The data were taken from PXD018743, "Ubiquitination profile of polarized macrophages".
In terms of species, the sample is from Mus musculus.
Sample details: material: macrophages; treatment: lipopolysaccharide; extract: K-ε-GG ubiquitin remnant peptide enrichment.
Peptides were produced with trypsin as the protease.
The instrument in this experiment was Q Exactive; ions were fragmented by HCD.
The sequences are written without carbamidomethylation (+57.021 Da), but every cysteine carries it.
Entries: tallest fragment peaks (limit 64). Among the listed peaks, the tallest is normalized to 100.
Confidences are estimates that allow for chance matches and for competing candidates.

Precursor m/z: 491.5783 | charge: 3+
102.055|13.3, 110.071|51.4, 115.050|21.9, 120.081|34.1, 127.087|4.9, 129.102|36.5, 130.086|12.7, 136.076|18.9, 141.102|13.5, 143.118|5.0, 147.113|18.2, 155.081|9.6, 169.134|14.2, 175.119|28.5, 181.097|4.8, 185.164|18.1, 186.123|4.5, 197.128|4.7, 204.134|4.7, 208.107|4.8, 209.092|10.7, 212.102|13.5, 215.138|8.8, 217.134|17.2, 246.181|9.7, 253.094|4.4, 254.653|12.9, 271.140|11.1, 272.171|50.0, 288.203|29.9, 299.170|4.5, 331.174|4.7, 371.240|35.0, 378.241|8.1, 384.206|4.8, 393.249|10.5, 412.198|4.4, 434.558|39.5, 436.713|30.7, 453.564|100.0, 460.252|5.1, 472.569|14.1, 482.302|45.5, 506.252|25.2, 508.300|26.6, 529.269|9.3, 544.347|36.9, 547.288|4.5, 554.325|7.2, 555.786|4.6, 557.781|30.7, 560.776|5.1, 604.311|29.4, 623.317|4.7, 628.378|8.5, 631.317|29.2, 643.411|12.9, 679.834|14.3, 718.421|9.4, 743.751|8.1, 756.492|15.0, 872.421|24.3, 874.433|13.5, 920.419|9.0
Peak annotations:
- y1 +R, 175.12
- y2 +P, 272.17
- y3 +V, 371.24
- y3^2, 186.12
- y4 +H, 508.30
- y4^2, 254.65
- y7 +GCF, 872.42
- y7^2, 436.71
- y8^2 +K(gg), 557.78
- y9^2 +F, 631.32
- y10^3 +P, 453.56
- y11^3 +G, 472.57
- b2 +GG, 115.05
- b3 +P, 212.10
- int(FHV), 384.21
- imm(H), 110.07
- imm(F), 120.08
Suggested sequence: GGPFK(gg)GCFHVPR
Assignment confidence: secure, 99%
Modified residues: a diglycine remnant of ubiquitin on K5 | Molecular formula: C66H97N21O16S | Theoretical neutral mass: 1471.7143 Da | Precursor mass error: -0.8 ppm | Intensity explained: 45% | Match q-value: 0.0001 | Protein's organism: Mus musculus | Measured neutral mass: 1471.713 Da | Stretches of unproven order: G6-F8